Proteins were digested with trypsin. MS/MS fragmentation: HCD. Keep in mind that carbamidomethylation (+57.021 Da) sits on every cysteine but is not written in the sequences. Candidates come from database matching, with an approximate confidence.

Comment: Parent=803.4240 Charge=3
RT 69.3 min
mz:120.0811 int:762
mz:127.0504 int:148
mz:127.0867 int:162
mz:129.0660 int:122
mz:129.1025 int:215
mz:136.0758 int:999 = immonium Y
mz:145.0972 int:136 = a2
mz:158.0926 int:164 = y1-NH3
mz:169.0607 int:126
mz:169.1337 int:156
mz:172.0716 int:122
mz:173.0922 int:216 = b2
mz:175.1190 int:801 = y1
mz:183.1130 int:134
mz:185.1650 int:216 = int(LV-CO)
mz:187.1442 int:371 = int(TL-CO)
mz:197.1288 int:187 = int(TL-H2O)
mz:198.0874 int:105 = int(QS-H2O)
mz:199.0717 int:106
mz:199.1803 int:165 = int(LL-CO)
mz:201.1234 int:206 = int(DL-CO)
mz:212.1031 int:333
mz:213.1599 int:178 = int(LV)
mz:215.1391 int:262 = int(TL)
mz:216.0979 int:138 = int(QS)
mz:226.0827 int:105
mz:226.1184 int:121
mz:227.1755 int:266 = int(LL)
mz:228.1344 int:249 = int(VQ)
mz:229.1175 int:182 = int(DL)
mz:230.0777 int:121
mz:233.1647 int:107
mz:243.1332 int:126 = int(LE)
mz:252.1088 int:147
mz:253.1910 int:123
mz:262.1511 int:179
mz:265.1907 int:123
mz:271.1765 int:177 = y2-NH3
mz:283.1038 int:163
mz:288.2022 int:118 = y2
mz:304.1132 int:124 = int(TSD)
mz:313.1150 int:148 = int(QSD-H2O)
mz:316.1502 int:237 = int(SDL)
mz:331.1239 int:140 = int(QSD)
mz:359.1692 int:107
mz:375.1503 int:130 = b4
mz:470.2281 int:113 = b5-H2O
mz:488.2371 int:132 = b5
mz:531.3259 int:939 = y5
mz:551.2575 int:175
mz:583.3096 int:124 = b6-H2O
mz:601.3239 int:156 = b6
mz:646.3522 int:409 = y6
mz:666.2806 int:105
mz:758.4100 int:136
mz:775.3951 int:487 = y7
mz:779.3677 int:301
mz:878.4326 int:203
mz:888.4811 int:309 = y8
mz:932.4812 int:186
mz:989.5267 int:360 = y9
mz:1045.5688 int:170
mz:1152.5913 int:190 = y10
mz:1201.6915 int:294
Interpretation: ATSDLLLVQSDLYTLEDGSVIR (confidence 99%)
Modified residues: none
Formula: C105H174N26O38
Calculated monoisotopic mass: 2407.2482 Da
Bonds covered: 12 of 21
Observed mass: 2407.250 Da